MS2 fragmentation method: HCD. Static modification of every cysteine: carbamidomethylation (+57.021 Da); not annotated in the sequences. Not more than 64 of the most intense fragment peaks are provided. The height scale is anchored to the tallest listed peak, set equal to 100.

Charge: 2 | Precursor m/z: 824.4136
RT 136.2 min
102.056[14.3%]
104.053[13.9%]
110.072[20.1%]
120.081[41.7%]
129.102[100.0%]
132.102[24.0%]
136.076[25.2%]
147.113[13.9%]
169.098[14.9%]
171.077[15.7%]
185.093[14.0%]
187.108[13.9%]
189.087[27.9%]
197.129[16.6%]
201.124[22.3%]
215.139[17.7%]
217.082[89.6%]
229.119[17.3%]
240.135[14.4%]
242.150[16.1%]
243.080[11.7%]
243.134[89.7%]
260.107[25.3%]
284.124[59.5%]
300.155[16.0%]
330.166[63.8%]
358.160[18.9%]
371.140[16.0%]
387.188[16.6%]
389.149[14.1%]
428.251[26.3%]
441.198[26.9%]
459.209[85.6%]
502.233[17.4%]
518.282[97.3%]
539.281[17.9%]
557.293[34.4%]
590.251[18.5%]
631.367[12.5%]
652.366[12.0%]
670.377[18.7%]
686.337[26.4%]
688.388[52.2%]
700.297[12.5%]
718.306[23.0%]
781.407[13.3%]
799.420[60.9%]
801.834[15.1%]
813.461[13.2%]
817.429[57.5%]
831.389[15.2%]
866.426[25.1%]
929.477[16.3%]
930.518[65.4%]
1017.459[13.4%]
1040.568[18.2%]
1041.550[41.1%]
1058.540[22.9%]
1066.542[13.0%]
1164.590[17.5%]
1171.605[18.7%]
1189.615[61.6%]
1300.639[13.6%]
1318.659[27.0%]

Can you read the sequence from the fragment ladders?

The precursor at m/z 824.4136, charge 2+, has a neutral mass of 1646.813 Da.

y ladder, starting at 19.018 for water plus a proton, read from the C-terminus:
y1 132.102: +113.084 = L/I
y(n) 518.282: +386.180 = a stretch of undetermined residues
y(n) 631.367: +113.085 = L/I
y(n) 688.388: +57.021 = G
y(n) 817.429: +129.041 = E
y(n) 930.518: +113.089 = L/I
y(n) 1189.615: +259.097 = a gap that could be C(+57.02) + V, or M + Q
y(n) 1318.659: +129.044 = E
Last y -> MH+ (whole peptide): 329.16 = a stretch of undetermined residues

For the b series, read from the N-terminus and start from a proton (1.007):
b2 217.082: +216.075 = a gap that could be D + T, or E + S
b3 330.166: +113.084 = L/I
b4 459.209: +129.043 = E
b5 590.251: +131.042 = M
b6 718.306: +128.055 = Q
b7 831.389: +113.083 = L/I
b(n) 1017.459: +186.070 = a gap that could be W, or A + D, or E + G

So far the sequence reads [gap 216.075]LEMQLEGL[gap 386.180]L, with masses in place of the unread parts. Read L as L or I.

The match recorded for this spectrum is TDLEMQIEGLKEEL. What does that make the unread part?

Gap 216.075 -> TD (216.075)
Gap 386.180 -> KEE (386.180)
Its calculated mass is 1646.807 Da, and the precursor gives 1646.813.

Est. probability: 99%
Ions assigned: imm(E) 102.06 | imm(M) 104.05 | y1 132.10 | a2 189.09 | int(DL-28) 201.12 | b2 217.08 | int(DL) 229.12 | int(QI) 242.15 | y2-18 243.13 | int(MQ) 260.11 | int(IEG) 300.16 | b3 330.17 | int(DLE) 358.16 | int(EMQ-18) 371.14 | int(KEE) 387.19 | int(EMQ) 389.15 | int(EGLK) 428.25 | b4-18 441.20 | b4 459.21 | int(LEMQ) 502.23 | y4 518.28 | b5 590.25 | y5 631.37 | y6-18 670.38 | y6 688.39 | b6-18 700.30 | b6 718.31 | y7-18 799.42 | y7 817.43 | b7 831.39 | y8 930.52 | b9 1017.46 | y9-18 1040.57 | y9-17 1041.55 | y10-18 1171.61 | y10 1189.62 | y11-18 1300.64 | y11 1318.66